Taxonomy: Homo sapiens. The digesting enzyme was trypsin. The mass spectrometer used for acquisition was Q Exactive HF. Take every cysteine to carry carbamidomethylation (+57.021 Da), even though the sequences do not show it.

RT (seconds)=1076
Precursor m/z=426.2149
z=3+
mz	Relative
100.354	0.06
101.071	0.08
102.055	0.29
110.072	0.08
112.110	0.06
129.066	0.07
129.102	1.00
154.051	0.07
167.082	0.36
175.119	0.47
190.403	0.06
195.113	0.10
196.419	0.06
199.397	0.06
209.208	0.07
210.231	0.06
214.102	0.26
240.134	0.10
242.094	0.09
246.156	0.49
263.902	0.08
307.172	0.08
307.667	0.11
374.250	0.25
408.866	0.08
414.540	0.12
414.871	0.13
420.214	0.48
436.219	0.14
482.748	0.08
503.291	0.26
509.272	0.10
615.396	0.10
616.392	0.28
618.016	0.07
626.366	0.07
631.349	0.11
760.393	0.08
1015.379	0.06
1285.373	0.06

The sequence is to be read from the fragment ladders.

In neutral form, the 3+ precursor at m/z 426.2149 has a mass of 1275.623 Da.

y series, C-terminal end first, starting from the mass of water plus a proton (19.018):
y1 175.119: +156.101 = R
y2 246.156: +71.037 = A
y3 374.250: +128.094 = K
y4 503.291: +129.041 = E
y5 631.349: +128.058 = Q
y6 760.393: +129.044 = E
Subtracting the last y ion from MH+: 516.24 = an unread stretch

These steps get as far as [516.24]EQEKAR, leaving the gaps open.

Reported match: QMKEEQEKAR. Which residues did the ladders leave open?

- QMKE: calculated 516.237, observed 516.24
Calculated mass 1275.624 Da; observed 1275.623 Da.

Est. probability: 99%
Matched peaks: a1 at 101.07 | imm(E) at 102.06 | y1 at 175.12 | b2-H2O at 242.09 | y2 at 246.16 | y5-H2O²⁺ at 307.17 | y5-NH3²⁺ at 307.67 | y3 at 374.25 | parent-H2O³⁺ at 420.21 | y7-H2O²⁺ at 436.22 | y4 at 503.29 | y8²⁺ at 509.27 | y5 at 631.35 | y6 at 760.39